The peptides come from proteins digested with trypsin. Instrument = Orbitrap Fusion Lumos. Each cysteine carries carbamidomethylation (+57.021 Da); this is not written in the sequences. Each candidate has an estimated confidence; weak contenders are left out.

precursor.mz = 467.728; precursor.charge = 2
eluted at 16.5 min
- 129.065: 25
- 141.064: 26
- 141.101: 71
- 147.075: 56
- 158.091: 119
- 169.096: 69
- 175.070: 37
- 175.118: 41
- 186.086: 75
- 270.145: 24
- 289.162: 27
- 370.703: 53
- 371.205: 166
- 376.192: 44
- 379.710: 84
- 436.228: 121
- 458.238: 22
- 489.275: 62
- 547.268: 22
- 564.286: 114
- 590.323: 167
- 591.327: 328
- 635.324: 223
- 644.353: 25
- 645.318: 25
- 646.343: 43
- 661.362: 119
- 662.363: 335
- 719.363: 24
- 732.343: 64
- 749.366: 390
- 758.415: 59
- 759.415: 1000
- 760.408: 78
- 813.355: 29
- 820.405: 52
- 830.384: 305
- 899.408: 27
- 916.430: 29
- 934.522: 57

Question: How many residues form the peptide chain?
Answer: It has 8 residues.

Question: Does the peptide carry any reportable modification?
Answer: No, there is none to report.

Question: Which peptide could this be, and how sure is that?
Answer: NANAQFNR (firm, 99%)

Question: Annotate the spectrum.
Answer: 158.091 -> a(2); 175.118 -> y(1); 186.086 -> b(2); 289.162 -> y(2); 436.228 -> y(3); 547.268 -> y(4)-17; 564.286 -> y(4); 635.324 -> y(5); 732.343 -> y(6)-17; 749.366 -> y(6); 820.405 -> y(7)

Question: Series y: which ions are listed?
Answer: y1, y2, y3, y4, y5, y6 and y7.